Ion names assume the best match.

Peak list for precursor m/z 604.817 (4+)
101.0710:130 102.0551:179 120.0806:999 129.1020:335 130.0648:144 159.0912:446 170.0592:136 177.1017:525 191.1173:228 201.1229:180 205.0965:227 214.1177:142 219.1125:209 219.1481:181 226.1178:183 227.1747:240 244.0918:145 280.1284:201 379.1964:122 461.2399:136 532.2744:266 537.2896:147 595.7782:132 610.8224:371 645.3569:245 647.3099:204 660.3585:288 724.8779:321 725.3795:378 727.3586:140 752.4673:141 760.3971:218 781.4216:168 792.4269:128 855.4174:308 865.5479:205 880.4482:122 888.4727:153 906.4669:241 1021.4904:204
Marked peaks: 647.3099 [y5], 760.3971 [y6], 537.2896 [y9 2+], 610.8224 [y10 2+], 660.3585 [y11 2+], 724.8779 [y12 2+], 781.4216 [y13 2+], 727.3586 [b7], 855.4174 [b8], 129.1020 [y1-H2O], 226.1178 [b2-H2O], 191.1173 [int. FA-CO], 201.1229 [int. VT], 219.1125 [int. FA], 101.0710 [immonium Q], 102.0551 [immonium E], 120.0806 [immonium F], 159.0912 [immonium W], 725.3795 [y12 2+ 13C]
Peptide call: DKPVTGEQIEVFANKLGEQWK
How sure: high
PTMs: none
Theoretical neutral mass: 2415.2434 Da
Share of listed intensity explained: 57%
Source protein: THO complex subunit 1 (THOC1, Q96FV9)
Residues: 566-586
Protein's organism: Homo sapiens
Measured neutral mass: 2415.239 Da
Residues the ladder does not order: D1-E7, A13-K15, G17-K21

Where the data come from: Taxon: Homo sapiens. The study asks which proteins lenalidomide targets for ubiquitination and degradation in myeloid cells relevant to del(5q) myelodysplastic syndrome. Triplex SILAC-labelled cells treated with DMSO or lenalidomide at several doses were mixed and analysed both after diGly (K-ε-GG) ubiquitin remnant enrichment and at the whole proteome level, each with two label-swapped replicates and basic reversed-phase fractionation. The sample: extract: whole proteome; method: triplex SILAC (light/medium/heavy), basic reversed-phase fractionation, Q Exactive; silac mix: light lenalidomide 1 uM, medium lenalidomide 10 uM, heavy DMSO; fraction: 15. Proteolysis: trypsin. MS/MS fragmentation: HCD.